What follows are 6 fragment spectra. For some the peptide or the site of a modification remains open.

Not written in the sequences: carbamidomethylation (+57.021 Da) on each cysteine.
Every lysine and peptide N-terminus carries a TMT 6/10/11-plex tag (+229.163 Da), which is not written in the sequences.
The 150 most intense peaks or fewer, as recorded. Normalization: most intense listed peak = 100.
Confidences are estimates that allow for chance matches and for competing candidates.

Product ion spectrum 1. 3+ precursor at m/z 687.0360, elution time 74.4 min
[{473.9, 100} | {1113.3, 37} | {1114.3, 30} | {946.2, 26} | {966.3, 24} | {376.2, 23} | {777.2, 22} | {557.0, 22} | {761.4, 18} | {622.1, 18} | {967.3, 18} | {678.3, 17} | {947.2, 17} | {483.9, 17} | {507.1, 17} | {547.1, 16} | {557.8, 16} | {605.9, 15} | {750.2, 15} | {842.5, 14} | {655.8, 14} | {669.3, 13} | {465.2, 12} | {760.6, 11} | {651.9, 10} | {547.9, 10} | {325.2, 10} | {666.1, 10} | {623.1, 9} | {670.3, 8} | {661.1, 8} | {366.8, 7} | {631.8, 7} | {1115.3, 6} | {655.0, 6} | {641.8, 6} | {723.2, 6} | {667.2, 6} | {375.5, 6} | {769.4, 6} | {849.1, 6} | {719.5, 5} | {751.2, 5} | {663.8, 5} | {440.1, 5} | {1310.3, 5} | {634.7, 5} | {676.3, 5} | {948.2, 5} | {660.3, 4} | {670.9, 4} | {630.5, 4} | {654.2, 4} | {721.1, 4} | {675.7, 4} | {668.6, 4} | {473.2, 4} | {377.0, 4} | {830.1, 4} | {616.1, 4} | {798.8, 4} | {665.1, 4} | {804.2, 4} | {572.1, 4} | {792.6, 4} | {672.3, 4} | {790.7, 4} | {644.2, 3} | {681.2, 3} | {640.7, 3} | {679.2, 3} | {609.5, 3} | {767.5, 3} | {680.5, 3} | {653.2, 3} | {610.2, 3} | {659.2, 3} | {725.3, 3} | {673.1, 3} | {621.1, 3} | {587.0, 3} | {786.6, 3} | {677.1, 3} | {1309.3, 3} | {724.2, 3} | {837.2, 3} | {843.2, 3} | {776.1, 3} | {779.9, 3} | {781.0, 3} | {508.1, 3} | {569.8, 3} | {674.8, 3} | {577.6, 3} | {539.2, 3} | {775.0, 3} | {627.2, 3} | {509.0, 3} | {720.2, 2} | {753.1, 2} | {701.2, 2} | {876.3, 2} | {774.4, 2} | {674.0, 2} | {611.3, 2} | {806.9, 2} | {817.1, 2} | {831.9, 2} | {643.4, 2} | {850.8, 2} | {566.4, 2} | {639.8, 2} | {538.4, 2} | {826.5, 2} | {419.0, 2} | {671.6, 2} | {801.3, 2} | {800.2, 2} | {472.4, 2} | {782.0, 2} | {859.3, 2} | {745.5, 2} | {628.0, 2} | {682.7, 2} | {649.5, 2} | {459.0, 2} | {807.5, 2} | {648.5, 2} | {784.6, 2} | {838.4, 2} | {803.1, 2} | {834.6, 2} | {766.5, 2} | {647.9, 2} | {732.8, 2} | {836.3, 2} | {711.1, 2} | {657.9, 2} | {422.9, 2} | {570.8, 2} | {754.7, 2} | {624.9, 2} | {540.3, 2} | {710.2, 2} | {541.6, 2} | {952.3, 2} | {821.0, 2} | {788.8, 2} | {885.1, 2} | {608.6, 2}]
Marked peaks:
376.2  y1 +K
507.1  y2 +M
622.1  y3 +D
750.2  y4 +Q
946.2  y6 +PV
473.9  y6(2+)
547.1  y7(2+) +F
669.3  y10(2+) +GGE
723.2  b5
837.2  b7 +GG
966.3  b8 +E
483.9  b8(2+)
1113.3  b9 +F
557.0  b9(2+)
605.9  b10(2+) +P
655.8  b11(2+) +V
777.2  b13(2+) +QD
842.5  b14(2+) +M
377.0  y1 iso1
508.1  y2 iso1
623.1  y3 iso1
724.2  b5 iso1
751.2  y4 iso1
947.2  y6 iso1
967.3  b8 iso1
1114.3  b9 iso1
Top hit: PGPELGGEFPVQDMK
How sure: 0.99
Mass error: +0.0 ppm | Intensity explained: 50% | Bond coverage: 9 of 14

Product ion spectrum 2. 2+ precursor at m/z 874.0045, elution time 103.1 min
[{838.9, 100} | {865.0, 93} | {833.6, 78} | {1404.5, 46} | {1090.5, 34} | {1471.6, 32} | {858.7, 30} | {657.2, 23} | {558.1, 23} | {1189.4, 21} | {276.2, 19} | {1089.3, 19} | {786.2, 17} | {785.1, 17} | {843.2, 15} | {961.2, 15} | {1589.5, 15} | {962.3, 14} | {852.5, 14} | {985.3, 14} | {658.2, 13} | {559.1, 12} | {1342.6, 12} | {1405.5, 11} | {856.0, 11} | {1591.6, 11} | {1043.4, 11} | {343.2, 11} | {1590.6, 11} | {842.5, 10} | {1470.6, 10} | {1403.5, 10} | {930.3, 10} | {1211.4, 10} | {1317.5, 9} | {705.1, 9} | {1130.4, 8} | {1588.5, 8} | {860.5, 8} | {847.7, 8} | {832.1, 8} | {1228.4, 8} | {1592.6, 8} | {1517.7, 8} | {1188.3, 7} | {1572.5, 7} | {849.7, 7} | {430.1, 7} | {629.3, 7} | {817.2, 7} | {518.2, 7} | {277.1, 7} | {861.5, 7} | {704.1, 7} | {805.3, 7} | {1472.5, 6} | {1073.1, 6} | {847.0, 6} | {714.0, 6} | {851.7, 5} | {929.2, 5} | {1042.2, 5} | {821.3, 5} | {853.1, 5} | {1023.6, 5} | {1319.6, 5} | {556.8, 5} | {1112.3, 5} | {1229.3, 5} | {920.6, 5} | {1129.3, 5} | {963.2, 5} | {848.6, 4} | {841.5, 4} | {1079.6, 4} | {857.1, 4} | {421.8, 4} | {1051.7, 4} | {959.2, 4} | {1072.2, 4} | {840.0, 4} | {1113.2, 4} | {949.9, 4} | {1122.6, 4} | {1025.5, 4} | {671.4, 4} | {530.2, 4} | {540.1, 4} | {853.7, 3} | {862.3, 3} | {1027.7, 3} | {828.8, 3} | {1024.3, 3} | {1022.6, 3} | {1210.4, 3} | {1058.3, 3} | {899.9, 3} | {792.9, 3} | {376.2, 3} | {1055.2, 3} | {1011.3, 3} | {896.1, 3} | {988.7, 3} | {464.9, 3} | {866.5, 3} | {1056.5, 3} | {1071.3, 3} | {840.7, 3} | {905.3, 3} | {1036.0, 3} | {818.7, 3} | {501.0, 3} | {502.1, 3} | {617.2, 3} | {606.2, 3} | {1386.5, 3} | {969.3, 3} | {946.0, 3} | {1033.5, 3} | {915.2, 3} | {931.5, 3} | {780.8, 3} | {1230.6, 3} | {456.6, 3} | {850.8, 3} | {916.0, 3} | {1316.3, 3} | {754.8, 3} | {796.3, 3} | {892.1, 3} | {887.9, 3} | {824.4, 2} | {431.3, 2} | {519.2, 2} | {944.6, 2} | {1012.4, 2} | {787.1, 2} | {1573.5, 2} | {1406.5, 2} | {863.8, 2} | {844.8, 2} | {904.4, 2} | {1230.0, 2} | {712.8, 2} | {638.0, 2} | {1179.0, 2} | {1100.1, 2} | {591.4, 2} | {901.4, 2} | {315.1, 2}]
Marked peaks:
276.2  y2 +TR
518.2  y4 +LE
617.2  y5 +V
704.1  y6 +S
817.2  y7 +L
961.2  y9 +GS
1089.3  y10 +Q
1403.5  y13 +SQV
343.2  b1 +L
430.1  b2 +S
558.1  b3 +Q
657.2  b4 +V
785.1  b5 +Q
842.5  b6 +G
929.2  b7 +S
1042.2  b8 +L
1129.3  b9 +S
1228.4  b10 +V
1470.6  b12 +LE
501.0  y4-NH3
1386.5  y13-NH3
540.1  b3-H2O
1024.3  b8-H2O
1112.3  b9-NH3
1210.4  b10-H2O
1211.4  b10-NH3
530.2  a3
519.2  y4 iso1
658.2  b4 iso1
1113.2  b9-NH3 iso1
1229.3  b10 iso1
Top hit: LSQVQGSLSVLETR as its M+1 isotope
How sure: 0.90
Runners-up: LSQVQ[Deamidated]GSLSVLETR (prob. 0.05)
The 1 Da shift has two readings: isotope or deamidation.
Intensity explained: 21% | Bond coverage: 11 of 13

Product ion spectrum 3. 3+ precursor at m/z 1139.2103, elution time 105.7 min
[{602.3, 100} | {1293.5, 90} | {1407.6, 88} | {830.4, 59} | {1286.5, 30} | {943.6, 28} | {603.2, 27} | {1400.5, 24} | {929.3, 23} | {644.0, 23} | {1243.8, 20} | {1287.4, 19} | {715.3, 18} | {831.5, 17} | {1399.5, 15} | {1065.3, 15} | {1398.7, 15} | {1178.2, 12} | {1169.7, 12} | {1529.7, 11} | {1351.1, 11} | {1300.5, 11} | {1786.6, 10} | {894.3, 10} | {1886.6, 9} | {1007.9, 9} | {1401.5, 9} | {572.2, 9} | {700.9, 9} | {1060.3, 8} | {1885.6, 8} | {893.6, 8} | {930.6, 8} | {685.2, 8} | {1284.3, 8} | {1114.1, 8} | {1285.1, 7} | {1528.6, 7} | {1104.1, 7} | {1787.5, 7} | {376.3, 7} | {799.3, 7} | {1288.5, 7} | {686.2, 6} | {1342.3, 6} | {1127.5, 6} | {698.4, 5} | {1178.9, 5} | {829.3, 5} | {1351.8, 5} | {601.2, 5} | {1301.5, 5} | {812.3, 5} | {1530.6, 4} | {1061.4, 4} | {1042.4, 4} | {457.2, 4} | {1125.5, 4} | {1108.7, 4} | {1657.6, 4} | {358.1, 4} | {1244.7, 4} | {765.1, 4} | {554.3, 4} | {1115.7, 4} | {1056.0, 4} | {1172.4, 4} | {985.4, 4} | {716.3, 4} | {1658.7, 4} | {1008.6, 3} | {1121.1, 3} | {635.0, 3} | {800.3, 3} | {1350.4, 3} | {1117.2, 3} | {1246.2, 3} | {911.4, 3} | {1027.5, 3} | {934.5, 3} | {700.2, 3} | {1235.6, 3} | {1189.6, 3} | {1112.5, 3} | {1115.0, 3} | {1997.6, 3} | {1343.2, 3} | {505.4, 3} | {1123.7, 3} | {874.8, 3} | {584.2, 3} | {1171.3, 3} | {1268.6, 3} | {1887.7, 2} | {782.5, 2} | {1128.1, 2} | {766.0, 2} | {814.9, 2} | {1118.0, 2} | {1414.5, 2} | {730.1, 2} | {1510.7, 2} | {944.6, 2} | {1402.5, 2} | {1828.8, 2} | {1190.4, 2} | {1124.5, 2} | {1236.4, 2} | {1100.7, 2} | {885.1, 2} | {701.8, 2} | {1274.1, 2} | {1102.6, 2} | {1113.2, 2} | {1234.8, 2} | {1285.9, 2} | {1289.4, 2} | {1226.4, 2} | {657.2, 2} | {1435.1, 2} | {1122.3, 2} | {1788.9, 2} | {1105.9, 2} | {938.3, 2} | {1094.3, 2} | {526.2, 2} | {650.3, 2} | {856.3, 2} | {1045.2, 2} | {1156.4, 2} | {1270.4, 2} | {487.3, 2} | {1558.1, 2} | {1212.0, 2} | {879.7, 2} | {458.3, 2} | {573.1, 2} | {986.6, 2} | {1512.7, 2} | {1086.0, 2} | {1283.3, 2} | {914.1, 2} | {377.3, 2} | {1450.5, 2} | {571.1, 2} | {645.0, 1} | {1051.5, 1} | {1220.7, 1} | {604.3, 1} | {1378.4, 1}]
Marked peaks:
376.3  y1 +K
505.4  y2 +E
602.3  y3 +P
715.3  y4 +L
830.4  y5 +D
929.3  y6 +V
1060.3  y7 +M
1189.6  y8 +E
1286.5  y9 +P
644.0  y9(2+)
1400.5  y10 +N
700.9  y10(2+)
1529.7  y11 +E
1008.6  y15(2+)
799.3  b7
985.4  b9 +GE
1300.5  b12 +EGE
1399.5  b13 +V
1528.6  b14 +E
1657.6  b15 +E
829.3  b15(2+)
1786.6  b16 +E
894.3  b16(2+)
1885.6  b17 +V
943.6  b17(2+)
1007.9  b18(2+) +E
1065.3  b19(2+) +N
1178.2  b21(2+) +PE
1243.8  b22(2+) +M
1293.5  b23(2+) +V
584.2  y3-H2O
1268.6  y9-H2O
377.3  y1 iso1
603.2  y3 iso1
716.3  y4 iso1
800.3  b7 iso1
831.5  y5 iso1
986.6  b9 iso1
1061.4  y7 iso1
1190.4  y8 iso1
1287.4  y9 iso1
1301.5  b12 iso1
1401.5  y10 iso1
1530.6  y11 iso1
1658.7  b15 iso1
1787.5  b16 iso1
1886.6  b17 iso1
Top hit: AGPGADTGEEGEVEEEVENPEMVDLPEK as its M+1 isotope
How sure: 0.55
Runners-up: AGPGADTGEEGEVEEEVEN[Deamidated]PEMVDLPEK (prob. 0.45)
The 1 Da shift has two readings: isotope or deamidation.

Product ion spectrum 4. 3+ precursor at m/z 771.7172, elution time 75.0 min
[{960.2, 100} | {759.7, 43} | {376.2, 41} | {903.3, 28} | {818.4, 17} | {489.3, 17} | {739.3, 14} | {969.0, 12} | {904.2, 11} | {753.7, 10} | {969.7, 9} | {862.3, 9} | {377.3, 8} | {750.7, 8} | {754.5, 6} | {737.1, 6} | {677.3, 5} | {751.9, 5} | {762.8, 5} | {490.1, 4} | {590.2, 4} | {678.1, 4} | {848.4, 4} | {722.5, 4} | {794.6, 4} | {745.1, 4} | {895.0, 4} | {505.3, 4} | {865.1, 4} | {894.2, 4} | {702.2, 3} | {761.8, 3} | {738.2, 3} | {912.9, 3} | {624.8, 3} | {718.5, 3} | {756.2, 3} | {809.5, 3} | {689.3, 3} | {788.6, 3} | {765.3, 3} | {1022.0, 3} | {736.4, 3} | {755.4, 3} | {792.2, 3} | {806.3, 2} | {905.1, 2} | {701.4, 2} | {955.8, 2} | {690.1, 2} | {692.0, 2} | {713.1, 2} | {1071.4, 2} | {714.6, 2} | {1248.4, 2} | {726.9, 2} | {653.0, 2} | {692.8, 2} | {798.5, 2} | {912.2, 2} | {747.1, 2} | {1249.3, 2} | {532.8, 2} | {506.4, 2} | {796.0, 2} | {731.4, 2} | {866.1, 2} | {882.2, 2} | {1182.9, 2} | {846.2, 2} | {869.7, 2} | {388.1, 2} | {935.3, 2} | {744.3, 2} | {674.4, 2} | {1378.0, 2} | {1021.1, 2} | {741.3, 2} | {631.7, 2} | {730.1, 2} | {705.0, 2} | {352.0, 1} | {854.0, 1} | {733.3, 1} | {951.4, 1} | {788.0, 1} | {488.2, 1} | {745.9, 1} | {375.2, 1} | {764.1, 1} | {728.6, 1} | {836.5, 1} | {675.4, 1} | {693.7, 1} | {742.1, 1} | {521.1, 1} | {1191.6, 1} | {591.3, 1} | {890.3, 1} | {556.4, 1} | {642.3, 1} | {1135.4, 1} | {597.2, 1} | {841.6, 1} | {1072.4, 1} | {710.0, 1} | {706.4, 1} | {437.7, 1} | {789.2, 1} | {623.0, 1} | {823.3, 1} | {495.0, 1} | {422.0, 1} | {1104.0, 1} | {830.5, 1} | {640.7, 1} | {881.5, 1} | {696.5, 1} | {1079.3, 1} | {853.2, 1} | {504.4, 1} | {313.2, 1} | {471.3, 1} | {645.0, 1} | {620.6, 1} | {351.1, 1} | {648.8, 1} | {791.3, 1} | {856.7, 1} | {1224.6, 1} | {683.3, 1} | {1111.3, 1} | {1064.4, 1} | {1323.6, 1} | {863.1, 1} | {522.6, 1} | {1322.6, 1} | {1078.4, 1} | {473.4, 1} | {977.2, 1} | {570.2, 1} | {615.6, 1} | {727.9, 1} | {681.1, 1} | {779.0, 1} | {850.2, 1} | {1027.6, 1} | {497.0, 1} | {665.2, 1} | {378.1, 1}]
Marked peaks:
376.2  y1 +K
489.3  y2 +L
590.2  y3 +T
806.3  y5 +ES
969.7  y15(2+)
1248.4  b10
624.8  b10(2+)
689.3  b11(2+) +E
753.7  b12(2+) +E
818.4  b13(2+) +E
862.3  b14(2+) +S
969.0  b16(2+) +TL
903.3  b15-H2O(2+)
960.2  b16-H2O(2+)
377.3  y1 iso1
490.1  y2 iso1
591.3  y3 iso1
1249.3  b10 iso1
Top hit: GSTTEEEDGLEEESTLK as its M+1 isotope
How sure: 0.90
Intensity explained: 47% | Bond coverage: 8 of 16

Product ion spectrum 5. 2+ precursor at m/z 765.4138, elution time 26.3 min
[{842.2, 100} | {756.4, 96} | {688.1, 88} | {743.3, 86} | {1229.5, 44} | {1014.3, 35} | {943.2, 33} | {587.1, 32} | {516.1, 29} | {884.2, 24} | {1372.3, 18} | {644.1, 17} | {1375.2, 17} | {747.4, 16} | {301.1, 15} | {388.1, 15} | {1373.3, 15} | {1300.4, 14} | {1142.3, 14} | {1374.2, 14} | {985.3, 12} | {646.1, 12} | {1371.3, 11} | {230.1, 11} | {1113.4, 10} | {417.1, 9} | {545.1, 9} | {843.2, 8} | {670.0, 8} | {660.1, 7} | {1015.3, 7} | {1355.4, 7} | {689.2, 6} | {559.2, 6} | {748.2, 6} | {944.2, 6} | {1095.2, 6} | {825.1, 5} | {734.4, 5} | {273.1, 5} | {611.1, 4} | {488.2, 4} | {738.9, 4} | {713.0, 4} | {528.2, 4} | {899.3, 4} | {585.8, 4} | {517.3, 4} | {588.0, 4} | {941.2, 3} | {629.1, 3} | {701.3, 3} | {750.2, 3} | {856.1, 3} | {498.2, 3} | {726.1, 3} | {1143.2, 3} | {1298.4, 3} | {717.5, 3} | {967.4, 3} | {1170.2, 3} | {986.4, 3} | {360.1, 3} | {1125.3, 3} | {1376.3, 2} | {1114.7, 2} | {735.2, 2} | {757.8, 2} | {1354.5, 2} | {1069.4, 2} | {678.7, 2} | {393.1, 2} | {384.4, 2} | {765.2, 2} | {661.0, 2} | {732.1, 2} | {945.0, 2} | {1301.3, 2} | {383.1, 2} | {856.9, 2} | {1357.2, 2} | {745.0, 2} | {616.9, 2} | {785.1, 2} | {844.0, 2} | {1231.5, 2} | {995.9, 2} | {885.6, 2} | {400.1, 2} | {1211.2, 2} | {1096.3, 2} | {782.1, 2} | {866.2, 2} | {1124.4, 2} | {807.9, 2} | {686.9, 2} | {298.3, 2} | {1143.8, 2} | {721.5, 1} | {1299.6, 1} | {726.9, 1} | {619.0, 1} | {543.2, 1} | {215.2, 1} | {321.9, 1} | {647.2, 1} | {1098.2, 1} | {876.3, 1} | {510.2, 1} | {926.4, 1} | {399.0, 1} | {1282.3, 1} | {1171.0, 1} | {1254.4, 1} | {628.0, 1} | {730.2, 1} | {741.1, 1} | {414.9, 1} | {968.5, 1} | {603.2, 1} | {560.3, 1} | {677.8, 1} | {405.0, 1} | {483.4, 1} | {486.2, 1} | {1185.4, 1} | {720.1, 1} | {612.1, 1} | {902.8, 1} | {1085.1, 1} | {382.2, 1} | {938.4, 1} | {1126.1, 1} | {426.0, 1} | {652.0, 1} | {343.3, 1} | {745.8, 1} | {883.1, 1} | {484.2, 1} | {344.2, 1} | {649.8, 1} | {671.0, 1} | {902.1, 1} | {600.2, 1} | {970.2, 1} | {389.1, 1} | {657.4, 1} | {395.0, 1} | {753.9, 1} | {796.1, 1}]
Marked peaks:
417.1  y4
545.1  y5 +Q
646.1  y6 +T
842.2  y8 +PV
943.2  y9 +T
1014.3  y10 +A
1142.3  y11 +Q
1229.5  y12 +S
301.1  b1 +A
388.1  b2 +S
516.1  b3 +Q
587.1  b4 +A
688.1  b5 +T
884.2  b7 +PV
985.3  b8 +T
1113.4  b9 +Q
1298.4  b11 +GQ
1355.4  b12 +G
629.1  y6-NH3
825.1  y8-NH3
1125.3  y11-NH3
498.2  b3-H2O
967.4  b8-H2O
273.1  a1
559.2  a4
660.1  a5
756.4  precursor-H2O(2+)
389.1  b2 iso1
517.3  b3 iso1
588.0  b4 iso1
647.2  y6 iso1
689.2  b5 iso1
843.2  y8 iso1
944.2  y9 iso1
968.5  b8-H2O iso1
986.4  b8 iso1
1015.3  y10 iso1
1126.1  y11-NH3 iso1
1143.2  y11 iso1
Top hit: ASQATPVTQGQGR
How sure: 0.99
Mass error: -2.0 ppm | Intensity explained: 62% | Bond coverage: 10 of 12

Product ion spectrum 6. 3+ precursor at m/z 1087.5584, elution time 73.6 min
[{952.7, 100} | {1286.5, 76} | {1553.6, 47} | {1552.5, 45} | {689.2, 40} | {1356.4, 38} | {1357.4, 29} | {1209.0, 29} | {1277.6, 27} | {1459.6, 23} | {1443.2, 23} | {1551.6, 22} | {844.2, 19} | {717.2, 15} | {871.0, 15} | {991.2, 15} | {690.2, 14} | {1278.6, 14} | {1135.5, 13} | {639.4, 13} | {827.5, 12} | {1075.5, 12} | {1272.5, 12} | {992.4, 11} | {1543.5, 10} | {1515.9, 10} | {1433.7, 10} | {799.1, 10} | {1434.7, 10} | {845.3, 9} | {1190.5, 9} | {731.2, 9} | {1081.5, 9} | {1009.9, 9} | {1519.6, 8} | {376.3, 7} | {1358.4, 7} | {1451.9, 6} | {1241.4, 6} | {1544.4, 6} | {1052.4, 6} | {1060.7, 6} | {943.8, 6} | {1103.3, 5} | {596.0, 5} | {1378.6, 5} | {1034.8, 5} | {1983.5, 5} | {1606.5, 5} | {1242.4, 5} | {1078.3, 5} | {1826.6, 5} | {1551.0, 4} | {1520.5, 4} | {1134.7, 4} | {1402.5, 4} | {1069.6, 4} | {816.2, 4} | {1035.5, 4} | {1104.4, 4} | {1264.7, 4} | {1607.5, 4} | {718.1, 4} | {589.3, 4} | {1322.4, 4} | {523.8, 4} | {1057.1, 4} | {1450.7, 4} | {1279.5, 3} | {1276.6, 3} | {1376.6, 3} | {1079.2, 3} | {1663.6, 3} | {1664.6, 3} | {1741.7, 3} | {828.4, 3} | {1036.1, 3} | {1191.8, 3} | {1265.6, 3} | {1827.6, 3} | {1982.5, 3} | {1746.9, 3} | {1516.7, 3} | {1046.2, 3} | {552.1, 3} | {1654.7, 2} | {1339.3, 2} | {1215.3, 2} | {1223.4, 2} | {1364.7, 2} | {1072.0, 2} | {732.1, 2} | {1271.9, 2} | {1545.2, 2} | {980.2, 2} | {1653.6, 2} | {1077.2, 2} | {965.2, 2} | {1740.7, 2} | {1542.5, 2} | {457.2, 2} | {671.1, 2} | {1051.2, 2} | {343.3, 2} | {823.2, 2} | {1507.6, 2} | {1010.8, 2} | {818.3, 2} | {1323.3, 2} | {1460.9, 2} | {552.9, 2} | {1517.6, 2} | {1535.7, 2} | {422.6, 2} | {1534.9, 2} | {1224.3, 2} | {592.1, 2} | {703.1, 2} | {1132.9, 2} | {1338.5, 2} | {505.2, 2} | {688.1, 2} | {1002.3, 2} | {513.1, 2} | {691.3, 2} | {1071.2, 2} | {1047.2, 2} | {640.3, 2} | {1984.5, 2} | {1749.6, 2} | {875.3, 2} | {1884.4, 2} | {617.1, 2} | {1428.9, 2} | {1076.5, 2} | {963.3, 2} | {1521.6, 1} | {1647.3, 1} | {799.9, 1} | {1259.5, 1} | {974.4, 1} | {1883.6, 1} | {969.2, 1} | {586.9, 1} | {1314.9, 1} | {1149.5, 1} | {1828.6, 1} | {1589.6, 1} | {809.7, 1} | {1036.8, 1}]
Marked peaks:
689.2  y4
1190.5  y7 +SGK
1277.6  y8 +S
639.4  y8(2+)
1376.6  y9 +V
1433.7  y10 +G
717.2  y10(2+)
799.1  y11(2+) +Y
827.5  y12(2+) +G
1740.7  y13 +S
871.0  y13(2+)
952.7  y14(2+) +Y
1009.9  y15(2+) +D
1135.5  y17(2+) +SY
1209.0  y18(2+) +F
1459.6  y22(2+)
457.2  b2 +IN
731.2  b4 +CN
844.2  b5 +I
991.2  b6 +F
1078.3  b7 +S
1241.4  b8 +Y
1356.4  b9 +D
1519.6  b10 +Y
1606.5  b11 +S
1663.6  b12 +G
1826.6  b13 +Y
1035.5  b16(2+) +GVS
1286.5  b19(2+) +SGK
1443.2  b22(2+) +PSE
1223.4  b8-H2O
690.2  y4 iso1
732.1  b4 iso1
845.3  b5 iso1
992.4  b6 iso1
1079.2  b7 iso1
1224.3  b8-H2O iso1
1242.4  b8 iso1
1278.6  y8 iso1
1357.4  b9 iso1
1434.7  y10 iso1
1520.5  b10 iso1
1607.5  b11 iso1
1664.6  b12 iso1
1827.6  b13 iso1
Top hit: INCNIFSYDYSGYGVSSGKPSEK as its M+1 isotope
How sure: 0.95
Intensity explained: 61% | Bond coverage: 17 of 22

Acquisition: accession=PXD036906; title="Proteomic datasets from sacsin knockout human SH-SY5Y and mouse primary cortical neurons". The biological source of the sample is Mus musculus. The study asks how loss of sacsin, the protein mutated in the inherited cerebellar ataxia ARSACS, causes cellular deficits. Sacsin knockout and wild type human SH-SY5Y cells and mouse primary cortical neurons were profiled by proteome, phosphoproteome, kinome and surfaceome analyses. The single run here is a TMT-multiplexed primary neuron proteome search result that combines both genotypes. Digestion: trypsin. Fragmentation type: CID. MS2 resolution: low (0.5 m/z tolerance).